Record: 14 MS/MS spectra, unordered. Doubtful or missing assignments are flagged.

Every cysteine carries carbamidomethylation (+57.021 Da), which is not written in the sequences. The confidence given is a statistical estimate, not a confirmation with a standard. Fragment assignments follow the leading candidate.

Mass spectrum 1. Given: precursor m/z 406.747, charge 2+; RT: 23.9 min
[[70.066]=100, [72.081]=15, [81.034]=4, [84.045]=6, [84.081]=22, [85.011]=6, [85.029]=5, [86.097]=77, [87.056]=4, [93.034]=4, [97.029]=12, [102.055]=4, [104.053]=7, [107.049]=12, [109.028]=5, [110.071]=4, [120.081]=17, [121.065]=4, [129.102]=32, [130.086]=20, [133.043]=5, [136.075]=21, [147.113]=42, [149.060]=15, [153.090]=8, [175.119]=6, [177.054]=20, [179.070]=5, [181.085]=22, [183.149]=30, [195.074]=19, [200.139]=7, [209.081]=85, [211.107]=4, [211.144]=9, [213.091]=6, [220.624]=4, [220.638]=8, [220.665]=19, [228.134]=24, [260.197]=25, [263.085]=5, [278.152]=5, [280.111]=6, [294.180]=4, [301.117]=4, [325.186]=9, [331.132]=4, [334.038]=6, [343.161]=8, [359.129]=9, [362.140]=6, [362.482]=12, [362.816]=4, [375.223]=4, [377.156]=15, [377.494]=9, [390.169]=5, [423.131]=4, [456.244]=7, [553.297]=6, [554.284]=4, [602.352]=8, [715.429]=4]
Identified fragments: 147.113 [y1] | 260.197 [y2] | 375.223 [y3] | 602.352 [y5] | 715.429 [y6] | 211.144 [b2] | 325.186 [b3] | 553.297 [b5] | 129.102 [y1-H2O] | 130.086 [y1-NH3] | 183.149 [a2] | 343.161 [int(NLD)] | 456.244 [int(LNLD)] | 70.066 [imm(P)] | 84.081 [imm(K-NH3)] | 86.097 [imm(L/I)] | 87.056 [imm(N)]
Putative IDs:
  PLNLDIK: about even
  PINIDIK: about even
  PILNDLK: less likely
Precursor neutral mass: 811.479 Da

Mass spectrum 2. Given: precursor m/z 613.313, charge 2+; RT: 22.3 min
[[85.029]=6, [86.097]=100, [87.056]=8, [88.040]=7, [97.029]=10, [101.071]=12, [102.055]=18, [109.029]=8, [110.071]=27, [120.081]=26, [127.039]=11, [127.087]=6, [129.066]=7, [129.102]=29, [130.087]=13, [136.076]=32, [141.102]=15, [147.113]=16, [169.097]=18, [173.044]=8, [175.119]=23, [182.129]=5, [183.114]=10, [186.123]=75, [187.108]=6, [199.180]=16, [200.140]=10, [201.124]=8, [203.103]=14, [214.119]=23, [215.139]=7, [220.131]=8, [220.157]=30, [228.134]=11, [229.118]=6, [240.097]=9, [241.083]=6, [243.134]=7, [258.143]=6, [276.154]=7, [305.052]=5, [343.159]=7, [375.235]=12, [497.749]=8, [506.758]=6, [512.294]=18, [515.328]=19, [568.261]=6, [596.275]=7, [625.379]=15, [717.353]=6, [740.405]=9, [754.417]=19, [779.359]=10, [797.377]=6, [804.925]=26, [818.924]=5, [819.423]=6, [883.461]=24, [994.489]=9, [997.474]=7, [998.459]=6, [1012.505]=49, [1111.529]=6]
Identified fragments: 175.119 [y1] | 375.235 [y3] | 512.294 [y4] | 625.379 [y5] | 754.417 [y6] | 883.461 [y7] | 1012.505 [y8] | 506.758 [y8(2+)] | 214.119 [b2] | 343.159 [b3] | 994.489 [y8-H2O] | 497.749 [y8-H2O(2+)] | 87.056 [a1] | 186.123 [a2] | 183.114 [int(SL-H2O)] | 201.124 [int(SL)] | 215.139 [int(EL-CO)] | 229.118 [int(VE)] | 243.134 [int(EL)] | 86.097 [imm(L/I)] | 102.055 [imm(E)] | 110.071 [imm(H)]
Putative IDs:
  NVEEELHSLR: almost certain
Elemental formula: C51H84N16O19
Share of listed intensity explained: 50%
Species: Plasmodium falciparum
Precursor neutral mass: 1224.611 Da

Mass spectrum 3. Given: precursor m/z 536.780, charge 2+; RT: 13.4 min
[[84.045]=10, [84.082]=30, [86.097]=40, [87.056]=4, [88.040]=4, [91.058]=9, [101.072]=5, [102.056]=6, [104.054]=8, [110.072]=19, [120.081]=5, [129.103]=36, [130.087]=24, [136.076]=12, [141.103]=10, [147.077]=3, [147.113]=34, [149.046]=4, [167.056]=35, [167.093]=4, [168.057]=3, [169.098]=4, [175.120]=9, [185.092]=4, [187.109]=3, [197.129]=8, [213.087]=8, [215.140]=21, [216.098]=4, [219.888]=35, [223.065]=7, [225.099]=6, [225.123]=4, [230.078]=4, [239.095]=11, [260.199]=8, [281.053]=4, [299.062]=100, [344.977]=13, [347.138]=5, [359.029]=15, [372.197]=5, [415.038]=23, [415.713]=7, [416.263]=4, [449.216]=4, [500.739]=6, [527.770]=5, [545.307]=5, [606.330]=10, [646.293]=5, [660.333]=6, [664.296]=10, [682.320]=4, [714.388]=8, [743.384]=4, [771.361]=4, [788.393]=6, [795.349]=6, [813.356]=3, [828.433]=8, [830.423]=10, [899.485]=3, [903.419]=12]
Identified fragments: 147.113 [y1] | 260.199 [y2] | 606.330 [y5] | 743.384 [y6] | 372.197 [y6(2+)] | 830.423 [y7] | 415.713 [y7(2+)] | 682.320 [b6] | 813.356 [b7] | 129.103 [y1-H2O] | 130.087 [y1-NH3] | 225.123 [b2-H2O] | 449.216 [b4-H2O] | 664.296 [b6-H2O] | 795.349 [b7-H2O] | 102.056 [a1] | 215.140 [a2] | 527.770 [precursor-H2O(2+)] | 347.138 [int(SQM)] | 84.045 [imm(E-H2O)] | 84.082 [imm(K-NH3)] | 86.097 [imm(L/I)] | 101.072 [imm(Q)] | 104.054 [imm(M)] | 110.072 [imm(H)]
Putative IDs:
  ELSHSQMIK: almost certain
Elemental formula: C45H77N13O15S
Share of listed intensity explained: 43%
Species: Plasmodium falciparum
Precursor neutral mass: 1071.545 Da

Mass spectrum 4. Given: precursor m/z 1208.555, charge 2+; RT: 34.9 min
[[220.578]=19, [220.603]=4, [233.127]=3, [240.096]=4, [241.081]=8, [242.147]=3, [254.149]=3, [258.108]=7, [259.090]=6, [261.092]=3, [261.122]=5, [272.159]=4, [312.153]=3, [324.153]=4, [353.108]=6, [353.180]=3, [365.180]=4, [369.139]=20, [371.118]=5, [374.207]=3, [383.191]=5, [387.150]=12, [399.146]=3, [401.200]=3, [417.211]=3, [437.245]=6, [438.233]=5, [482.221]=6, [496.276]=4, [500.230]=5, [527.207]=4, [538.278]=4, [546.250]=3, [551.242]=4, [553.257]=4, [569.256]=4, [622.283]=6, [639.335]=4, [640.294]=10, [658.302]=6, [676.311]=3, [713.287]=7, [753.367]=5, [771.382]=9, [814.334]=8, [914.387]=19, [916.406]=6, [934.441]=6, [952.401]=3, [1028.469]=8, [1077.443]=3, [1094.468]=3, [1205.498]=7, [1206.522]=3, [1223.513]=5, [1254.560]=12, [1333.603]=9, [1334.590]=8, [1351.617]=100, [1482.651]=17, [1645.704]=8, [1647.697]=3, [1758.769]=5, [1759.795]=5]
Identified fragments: 438.233 [y3] | 553.257 [y4] | 713.287 [y5] | 814.334 [y6] | 1028.469 [y8] | 1254.560 [y10] | 1351.617 [y11] | 676.311 [y11(2+)] | 1482.651 [y12] | 1645.704 [y13] | 1758.769 [y14] | 259.090 [b2] | 387.150 [b3] | 500.230 [b4] | 658.302 [b6] | 771.382 [b7] | 934.441 [b8] | 1333.603 [y11-H2O] | 1334.590 [y11-NH3] | 241.081 [b2-H2O] | 369.139 [b3-H2O] | 482.221 [b4-H2O] | 569.256 [b5-H2O] | 640.294 [b6-H2O] | 753.367 [b7-H2O] | 240.096 [int(EQ-H2O)] | 242.147 [int(QL)] | 254.149 [int(LSA-H2O)] | 258.108 [int(EQ)] | 272.159 [int(LSA)] | 324.153 [int(PPE)] | 639.335 [int(PPELTT)]
Putative IDs:
  EEQLSALYMPPELTTCDYQK: almost certain
Elemental formula: C105H162N24O37S2
Share of listed intensity explained: 67%
Species: Plasmodium falciparum
Precursor neutral mass: 2415.095 Da

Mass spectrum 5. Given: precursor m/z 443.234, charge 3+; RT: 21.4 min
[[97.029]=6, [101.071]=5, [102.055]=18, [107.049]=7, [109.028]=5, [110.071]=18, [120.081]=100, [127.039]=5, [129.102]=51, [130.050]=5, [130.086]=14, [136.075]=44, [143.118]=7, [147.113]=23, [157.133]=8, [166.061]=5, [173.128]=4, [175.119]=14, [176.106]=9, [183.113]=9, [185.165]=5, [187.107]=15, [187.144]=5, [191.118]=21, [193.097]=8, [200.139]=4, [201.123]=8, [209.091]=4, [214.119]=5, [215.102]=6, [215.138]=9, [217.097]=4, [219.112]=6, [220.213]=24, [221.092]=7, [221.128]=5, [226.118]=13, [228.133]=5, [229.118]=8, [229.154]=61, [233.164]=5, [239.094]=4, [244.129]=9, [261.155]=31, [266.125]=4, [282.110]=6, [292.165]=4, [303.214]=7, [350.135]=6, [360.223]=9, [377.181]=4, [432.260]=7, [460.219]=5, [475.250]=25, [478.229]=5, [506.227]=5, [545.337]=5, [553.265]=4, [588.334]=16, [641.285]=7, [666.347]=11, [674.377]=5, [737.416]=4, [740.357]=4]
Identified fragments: 147.113 [y1] | 261.155 [y2] | 360.223 [y3] | 475.250 [y4] | 588.334 [y5] | 292.165 [b2] | 641.285 [b5] | 740.357 [b6] | 129.102 [y1-H2O] | 130.086 [y1-NH3] | 244.129 [y2-NH3] | 350.135 [int(GYE)] | 478.229 [int(KGYE)] | 102.055 [imm(E)] | 136.075 [imm(Y)]
Putative IDs:
  YKGYEVLDVNK: almost certain
Elemental formula: C61H94N14O19
Share of listed intensity explained: 34%
Species: Plasmodium falciparum
Precursor neutral mass: 1326.680 Da

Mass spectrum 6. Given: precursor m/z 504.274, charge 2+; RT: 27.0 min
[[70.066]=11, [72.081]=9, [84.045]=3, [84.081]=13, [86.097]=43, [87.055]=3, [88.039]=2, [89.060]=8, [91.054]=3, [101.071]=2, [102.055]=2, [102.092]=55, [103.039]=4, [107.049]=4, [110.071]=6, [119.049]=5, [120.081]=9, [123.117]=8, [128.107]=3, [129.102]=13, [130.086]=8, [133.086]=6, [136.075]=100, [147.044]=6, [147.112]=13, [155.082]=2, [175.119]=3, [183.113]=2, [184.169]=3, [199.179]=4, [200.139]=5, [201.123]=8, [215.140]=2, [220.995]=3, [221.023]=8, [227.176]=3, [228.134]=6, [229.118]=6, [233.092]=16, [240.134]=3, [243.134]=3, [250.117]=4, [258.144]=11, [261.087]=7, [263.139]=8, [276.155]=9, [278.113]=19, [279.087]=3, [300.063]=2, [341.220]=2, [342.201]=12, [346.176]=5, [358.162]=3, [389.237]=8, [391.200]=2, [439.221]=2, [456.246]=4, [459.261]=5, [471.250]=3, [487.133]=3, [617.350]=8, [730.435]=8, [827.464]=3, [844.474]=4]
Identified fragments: 147.112 [y1] | 276.155 [y2] | 389.237 [y3] | 617.350 [y5] | 730.435 [y6] | 844.474 [y7] | 278.113 [b2] | 391.200 [b3] | 129.102 [y1-H2O] | 130.086 [y1-NH3] | 258.144 [y2-H2O] | 261.087 [b2-NH3] | 250.117 [a2] | 199.179 [int(LI-CO)] | 200.139 [int(NL-CO)] | 201.123 [int(ID-CO)] | 215.140 [int(IE-CO)] | 227.176 [int(LI)] | 228.134 [int(NL)] | 229.118 [int(ID)] | 243.134 [int(IE)] | 341.220 [int(NLI)] | 342.201 [int(LID)] | 358.162 [int(DIE)] | 456.246 [int(NLID)] | 84.045 [imm(E-H2O)] | 84.081 [imm(K-NH3)] | 86.097 [imm(L/I)] | 87.055 [imm(N)] | 88.039 [imm(D)] | 102.055 [imm(E)] | 136.075 [imm(Y)]
Putative IDs:
  YNLIDIEK: almost certain
Elemental formula: C46H74N10O15
Share of listed intensity explained: 61%
Species: Plasmodium falciparum
Precursor neutral mass: 1006.533 Da

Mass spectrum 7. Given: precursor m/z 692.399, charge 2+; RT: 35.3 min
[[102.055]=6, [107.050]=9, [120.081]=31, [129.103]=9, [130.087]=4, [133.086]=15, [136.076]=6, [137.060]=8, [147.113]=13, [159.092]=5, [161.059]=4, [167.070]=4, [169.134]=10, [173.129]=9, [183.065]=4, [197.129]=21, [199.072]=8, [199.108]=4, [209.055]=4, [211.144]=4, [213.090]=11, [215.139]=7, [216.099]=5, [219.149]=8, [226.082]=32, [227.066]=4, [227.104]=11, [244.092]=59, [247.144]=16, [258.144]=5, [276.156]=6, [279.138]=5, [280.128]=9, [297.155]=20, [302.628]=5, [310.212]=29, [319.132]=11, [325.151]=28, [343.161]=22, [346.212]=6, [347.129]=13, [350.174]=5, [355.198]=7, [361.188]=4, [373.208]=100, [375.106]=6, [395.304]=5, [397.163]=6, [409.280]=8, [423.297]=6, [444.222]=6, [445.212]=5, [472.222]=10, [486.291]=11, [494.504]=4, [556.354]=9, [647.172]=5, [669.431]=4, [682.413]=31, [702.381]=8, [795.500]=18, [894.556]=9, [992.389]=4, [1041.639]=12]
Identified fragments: 147.113 [y1] | 276.156 [y2] | 373.208 [y3] | 486.291 [y4] | 682.413 [y6] | 795.500 [y7] | 1041.639 [y9] | 244.092 [b2] | 343.161 [b3] | 702.381 [b6] | 129.103 [y1-H2O] | 130.087 [y1-NH3] | 258.144 [y2-H2O] | 355.198 [y3-H2O] | 226.082 [b2-H2O] | 227.066 [b2-NH3] | 325.151 [b3-H2O] | 472.222 [b4-H2O] | 102.055 [a1] | 216.099 [a2] | 169.134 [int(PV-CO)] | 197.129 [int(PV)] | 199.108 [int(PE-CO)] | 211.144 [int(LP)] | 219.149 [int(VF-CO)] | 227.104 [int(PE)] | 247.144 [int(VF)] | 310.212 [int(VLP)] | 346.212 [int(VFV)] | 361.188 [int(NVF)] | 409.280 [int(VLPV)] | 423.297 [int(LPVI)] | 120.081 [imm(F)]
Putative IDs:
  ENVFVLPVIPEK: almost certain
Elemental formula: C66H106N14O18
Share of listed intensity explained: 71%
Species: Plasmodium falciparum
Precursor neutral mass: 1382.783 Da

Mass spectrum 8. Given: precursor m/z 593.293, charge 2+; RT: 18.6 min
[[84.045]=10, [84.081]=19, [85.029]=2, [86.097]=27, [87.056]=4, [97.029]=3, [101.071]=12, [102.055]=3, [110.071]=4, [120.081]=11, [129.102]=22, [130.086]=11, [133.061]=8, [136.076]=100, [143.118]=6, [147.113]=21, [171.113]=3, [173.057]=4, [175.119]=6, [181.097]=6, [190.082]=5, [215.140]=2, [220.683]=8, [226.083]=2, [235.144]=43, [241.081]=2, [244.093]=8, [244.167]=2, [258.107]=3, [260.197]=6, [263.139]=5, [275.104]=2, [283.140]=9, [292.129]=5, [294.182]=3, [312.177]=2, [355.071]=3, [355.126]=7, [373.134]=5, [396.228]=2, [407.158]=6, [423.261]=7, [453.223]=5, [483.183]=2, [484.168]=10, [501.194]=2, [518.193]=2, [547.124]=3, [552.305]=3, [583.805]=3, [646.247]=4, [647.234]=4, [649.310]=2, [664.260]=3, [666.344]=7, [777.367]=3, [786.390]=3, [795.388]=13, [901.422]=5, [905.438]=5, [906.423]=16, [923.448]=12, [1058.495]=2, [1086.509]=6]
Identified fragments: 147.113 [y1] | 260.197 [y2] | 423.261 [y3] | 552.305 [y4] | 666.344 [y5] | 795.388 [y6] | 923.448 [y7] | 1086.509 [y8] | 263.139 [b2] | 129.102 [y1-H2O] | 130.086 [y1-NH3] | 905.438 [y7-H2O] | 906.423 [y7-NH3] | 453.223 [y7-H2O(2+)] | 235.144 [a2] | 226.083 [int(EN-H2O)] | 244.093 [int(EN)] | 258.107 [int(QE)] | 292.129 [int(YQ)] | 355.126 [int(ENE-H2O)] | 373.134 [int(ENE)] | 407.158 [int(NEY)] | 501.194 [int(QENE)] | 84.045 [imm(E-H2O)] | 84.081 [imm(K-NH3)] | 86.097 [imm(L/I)] | 87.056 [imm(N)] | 101.071 [imm(Q)] | 102.055 [imm(E)] | 136.076 [imm(Y)]
Putative IDs:
  VYQENEYIK: almost certain
Elemental formula: C54H80N12O18
Share of listed intensity explained: 74%
Species: Plasmodium falciparum
Precursor neutral mass: 1184.571 Da

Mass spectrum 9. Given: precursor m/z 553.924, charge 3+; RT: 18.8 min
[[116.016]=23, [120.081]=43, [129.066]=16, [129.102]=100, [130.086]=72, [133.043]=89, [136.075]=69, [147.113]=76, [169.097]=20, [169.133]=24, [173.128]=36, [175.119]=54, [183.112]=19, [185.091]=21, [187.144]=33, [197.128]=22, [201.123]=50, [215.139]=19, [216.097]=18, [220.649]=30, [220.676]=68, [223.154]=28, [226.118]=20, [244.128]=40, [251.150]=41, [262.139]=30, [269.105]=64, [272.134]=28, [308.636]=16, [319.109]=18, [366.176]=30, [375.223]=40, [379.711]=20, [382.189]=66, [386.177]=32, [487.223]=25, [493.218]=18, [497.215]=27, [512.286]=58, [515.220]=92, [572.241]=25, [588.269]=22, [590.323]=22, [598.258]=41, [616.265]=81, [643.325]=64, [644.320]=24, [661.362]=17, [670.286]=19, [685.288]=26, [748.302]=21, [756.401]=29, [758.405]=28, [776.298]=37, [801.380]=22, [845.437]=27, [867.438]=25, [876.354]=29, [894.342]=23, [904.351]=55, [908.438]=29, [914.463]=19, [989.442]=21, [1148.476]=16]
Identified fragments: 147.113 [y1] | 262.139 [y2] | 375.223 [y3] | 512.286 [y4] | 643.325 [y5] | 756.401 [y6] | 272.134 [b2] | 386.177 [b3] | 515.220 [b4] | 616.265 [b5] | 308.636 [b5(2+)] | 776.298 [b6] | 904.351 [b7] | 1148.476 [b9] | 129.102 [y1-H2O] | 130.086 [y1-NH3] | 244.128 [y2-H2O] | 867.438 [y7-NH3] | 497.215 [b4-H2O] | 598.258 [b5-H2O] | 487.223 [a4] | 588.269 [a5] | 748.302 [a6] | 366.176 [int(HLD)] | 382.189 [int(IMH)] | 133.043 [imm(C(cam))]
Putative IDs:
  DRNETCQIMHLDK: almost certain
Elemental formula: C66H110N22O24S2
Share of listed intensity explained: 52%
Species: Plasmodium falciparum
Precursor neutral mass: 1658.750 Da

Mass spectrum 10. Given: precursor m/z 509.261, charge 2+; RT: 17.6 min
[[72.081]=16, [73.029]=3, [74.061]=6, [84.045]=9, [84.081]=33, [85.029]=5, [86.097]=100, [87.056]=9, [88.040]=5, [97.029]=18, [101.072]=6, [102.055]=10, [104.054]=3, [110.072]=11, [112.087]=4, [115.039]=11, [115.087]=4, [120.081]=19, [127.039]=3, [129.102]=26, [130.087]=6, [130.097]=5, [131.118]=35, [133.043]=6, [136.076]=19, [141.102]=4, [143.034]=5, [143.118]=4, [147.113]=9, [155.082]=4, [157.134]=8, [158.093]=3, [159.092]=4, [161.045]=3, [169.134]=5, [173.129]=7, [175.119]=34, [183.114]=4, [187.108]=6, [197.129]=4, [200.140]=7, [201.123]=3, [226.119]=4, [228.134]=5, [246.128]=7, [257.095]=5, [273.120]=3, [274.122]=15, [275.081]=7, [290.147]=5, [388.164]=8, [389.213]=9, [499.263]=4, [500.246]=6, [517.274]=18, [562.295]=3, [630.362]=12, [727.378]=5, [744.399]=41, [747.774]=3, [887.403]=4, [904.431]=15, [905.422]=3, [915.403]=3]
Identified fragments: 175.119 [y1] | 290.147 [y2] | 389.213 [y3] | 517.274 [y4] | 630.362 [y5] | 744.399 [y6] | 904.431 [y7] | 274.122 [b2] | 388.164 [b3] | 158.093 [y1-NH3] | 273.120 [y2-NH3] | 499.263 [y4-H2O] | 727.378 [y6-NH3] | 887.403 [y7-NH3] | 246.128 [a2] | 200.140 [int(NI-CO)] | 228.134 [int(NI)] | 275.081 [int(CN)] | 72.081 [imm(V)] | 84.045 [imm(Q-NH3)] | 86.097 [imm(L/I)] | 87.056 [imm(N)] | 88.040 [imm(D)] | 101.072 [imm(Q)] | 112.087 [imm(R-NH3)] | 133.043 [imm(C(cam))]
Putative IDs:
  LCNIQVDR: almost certain
Elemental formula: C41H72N14O14S
Share of listed intensity explained: 53%
Species: Plasmodium falciparum
Precursor neutral mass: 1016.507 Da

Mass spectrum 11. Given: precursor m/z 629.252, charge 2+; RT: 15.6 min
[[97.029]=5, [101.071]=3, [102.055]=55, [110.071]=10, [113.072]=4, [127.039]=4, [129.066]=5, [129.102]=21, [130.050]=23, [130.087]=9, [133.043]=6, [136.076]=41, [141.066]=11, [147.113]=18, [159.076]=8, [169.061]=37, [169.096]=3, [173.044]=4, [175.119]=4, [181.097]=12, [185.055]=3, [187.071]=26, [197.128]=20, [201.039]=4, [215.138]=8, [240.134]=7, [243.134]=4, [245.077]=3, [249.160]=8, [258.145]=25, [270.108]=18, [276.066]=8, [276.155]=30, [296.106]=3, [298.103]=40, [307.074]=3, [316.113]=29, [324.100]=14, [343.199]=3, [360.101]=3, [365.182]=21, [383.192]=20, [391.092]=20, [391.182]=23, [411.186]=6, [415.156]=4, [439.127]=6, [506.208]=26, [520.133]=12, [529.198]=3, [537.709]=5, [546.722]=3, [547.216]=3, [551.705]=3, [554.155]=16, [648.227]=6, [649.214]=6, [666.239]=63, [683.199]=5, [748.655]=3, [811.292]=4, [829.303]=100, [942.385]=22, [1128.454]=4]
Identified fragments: 147.113 [y1] | 276.155 [y2] | 391.182 [y3] | 506.208 [y4] | 666.239 [y5] | 829.303 [y6] | 415.156 [y6(2+)] | 942.385 [y7] | 1128.454 [y9] | 187.071 [b2] | 316.113 [b3] | 129.102 [y1-H2O] | 130.087 [y1-NH3] | 258.145 [y2-H2O] | 648.227 [y5-H2O] | 649.214 [y5-NH3] | 811.292 [y6-H2O] | 169.061 [b2-H2O] | 298.103 [b3-H2O] | 411.186 [b4-H2O] | 102.055 [a1] | 159.076 [a2] | 215.138 [int(EI-CO)] | 243.134 [int(EI)] | 245.077 [int(DE)] | 276.066 [int(CD)] | 296.106 [int(YC-CO)] | 324.100 [int(YC)] | 360.101 [int(DDE)] | 391.092 [int(CDD)] | 439.127 [int(YCD)] | 520.133 [int(CDDE)] | 554.155 [int(YCDD)] | 133.043 [imm(C(cam))] | 136.076 [imm(Y)]
Putative IDs:
  EGEIYCDDEK: almost certain
Elemental formula: C51H76N12O23S
Share of listed intensity explained: 77%
Species: Plasmodium falciparum
Precursor neutral mass: 1256.489 Da

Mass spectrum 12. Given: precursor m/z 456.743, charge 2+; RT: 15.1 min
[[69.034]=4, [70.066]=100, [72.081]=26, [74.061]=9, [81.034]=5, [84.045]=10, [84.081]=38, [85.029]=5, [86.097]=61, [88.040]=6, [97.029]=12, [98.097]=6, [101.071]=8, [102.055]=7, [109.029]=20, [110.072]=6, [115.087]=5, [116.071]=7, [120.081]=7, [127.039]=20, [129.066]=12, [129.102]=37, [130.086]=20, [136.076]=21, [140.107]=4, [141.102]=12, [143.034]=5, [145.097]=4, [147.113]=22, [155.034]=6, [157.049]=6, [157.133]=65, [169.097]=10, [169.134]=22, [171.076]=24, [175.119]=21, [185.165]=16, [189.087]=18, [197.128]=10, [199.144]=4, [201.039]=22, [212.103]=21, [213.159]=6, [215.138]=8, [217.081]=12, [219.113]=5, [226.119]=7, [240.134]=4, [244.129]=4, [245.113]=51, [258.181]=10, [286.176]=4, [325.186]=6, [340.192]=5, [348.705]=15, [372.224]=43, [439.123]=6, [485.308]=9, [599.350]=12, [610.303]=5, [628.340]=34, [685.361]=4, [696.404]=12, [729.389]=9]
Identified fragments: 147.113 [y1] | 372.224 [y4] | 485.308 [y5] | 599.350 [y6] | 696.404 [y7] | 348.705 [y7(2+)] | 217.081 [b2] | 129.102 [y1-H2O] | 130.086 [y1-NH3] | 340.192 [y7-NH3(2+)] | 74.061 [a1] | 189.087 [a2] | 226.119 [int(PGA)] | 325.186 [int(PNL)] | 70.066 [imm(P)] | 84.081 [imm(K-NH3)] | 86.097 [imm(L/I)] | 88.040 [imm(D)]
Putative IDs:
  TDPNLPGAK: almost certain
Elemental formula: C39H65N11O14
Share of listed intensity explained: 43%
Species: Plasmodium falciparum
Precursor neutral mass: 911.471 Da

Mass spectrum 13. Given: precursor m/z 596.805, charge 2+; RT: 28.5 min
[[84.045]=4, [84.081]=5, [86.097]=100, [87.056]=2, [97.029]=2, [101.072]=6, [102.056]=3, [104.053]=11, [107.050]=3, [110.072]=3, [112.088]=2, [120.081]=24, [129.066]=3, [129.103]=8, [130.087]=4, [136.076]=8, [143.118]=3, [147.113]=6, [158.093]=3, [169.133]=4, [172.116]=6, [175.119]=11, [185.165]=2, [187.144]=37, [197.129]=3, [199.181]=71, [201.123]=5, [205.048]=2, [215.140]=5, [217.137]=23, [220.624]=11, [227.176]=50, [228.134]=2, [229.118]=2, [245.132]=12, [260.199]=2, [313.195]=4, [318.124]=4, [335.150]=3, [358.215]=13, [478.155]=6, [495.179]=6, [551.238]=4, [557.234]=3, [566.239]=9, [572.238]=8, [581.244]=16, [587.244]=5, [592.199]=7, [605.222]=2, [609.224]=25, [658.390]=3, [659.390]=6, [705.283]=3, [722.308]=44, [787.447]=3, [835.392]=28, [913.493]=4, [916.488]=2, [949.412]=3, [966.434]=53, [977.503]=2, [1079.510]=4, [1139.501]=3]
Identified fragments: 175.119 [y1] | 335.150 [y2] | 495.179 [y3] | 609.224 [y4] | 722.308 [y5] | 835.392 [y6] | 966.434 [y7] | 1079.510 [y8] | 227.176 [b2] | 358.215 [b3] | 158.093 [y1-NH3] | 318.124 [y2-NH3] | 478.155 [y3-NH3] | 592.199 [y4-NH3] | 705.283 [y5-NH3] | 949.412 [y7-NH3] | 199.181 [a2] | 217.137 [int(IM-CO)] | 228.134 [int(LN)] | 245.132 [int(IM)] | 86.097 [imm(L/I)] | 87.056 [imm(N)] | 104.053 [imm(M)] | 112.088 [imm(R-NH3)]
Putative IDs:
  LIMILNCCR: almost certain
Elemental formula: C49H89N15O13S3
Share of listed intensity explained: 67%
Species: Plasmodium falciparum
Precursor neutral mass: 1191.595 Da

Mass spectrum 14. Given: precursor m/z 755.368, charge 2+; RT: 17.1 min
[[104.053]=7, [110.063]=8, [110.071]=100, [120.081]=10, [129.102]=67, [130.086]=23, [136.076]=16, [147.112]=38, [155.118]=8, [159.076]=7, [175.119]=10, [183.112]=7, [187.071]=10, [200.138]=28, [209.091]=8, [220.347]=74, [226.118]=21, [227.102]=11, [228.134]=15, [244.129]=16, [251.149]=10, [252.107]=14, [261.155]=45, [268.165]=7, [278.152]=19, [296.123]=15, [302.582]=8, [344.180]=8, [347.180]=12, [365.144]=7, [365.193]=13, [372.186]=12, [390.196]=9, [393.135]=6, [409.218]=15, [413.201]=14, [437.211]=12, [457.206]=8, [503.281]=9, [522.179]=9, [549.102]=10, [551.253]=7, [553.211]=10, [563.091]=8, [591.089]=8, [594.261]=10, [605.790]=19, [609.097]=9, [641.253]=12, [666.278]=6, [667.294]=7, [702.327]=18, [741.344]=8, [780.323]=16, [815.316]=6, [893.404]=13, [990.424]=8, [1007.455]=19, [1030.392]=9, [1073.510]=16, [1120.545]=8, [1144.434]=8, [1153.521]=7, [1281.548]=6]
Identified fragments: 147.112 [y1] | 261.155 [y2] | 390.196 [y3] | 503.281 [y4] | 1073.510 [y9] | 605.790 [y10(2+)] | 187.071 [b2] | 437.211 [b4] | 551.253 [b5] | 666.278 [b6] | 780.323 [b7] | 893.404 [b8] | 1007.455 [b9] | 1120.545 [b10] | 129.102 [y1-H2O] | 130.086 [y1-NH3] | 244.129 [y2-NH3] | 372.186 [y3-H2O] | 990.424 [b9-NH3] | 159.076 [a2] | 409.218 [a4] | 365.193 [int(LHN)] | 110.071 [imm(H)]
Putative IDs:
  GELHNDNINLENK: almost certain
Elemental formula: C62H100N20O24
Share of listed intensity explained: 49%
Species: Plasmodium falciparum
Precursor neutral mass: 1508.721 Da

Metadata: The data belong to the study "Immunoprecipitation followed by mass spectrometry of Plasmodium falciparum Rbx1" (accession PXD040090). The specimen is from Plasmodium falciparum 3D7. Enzymatic digestion was performed using trypsin. The mass spectrometer used was Q Exactive HF, with HCD as the fragmentation method.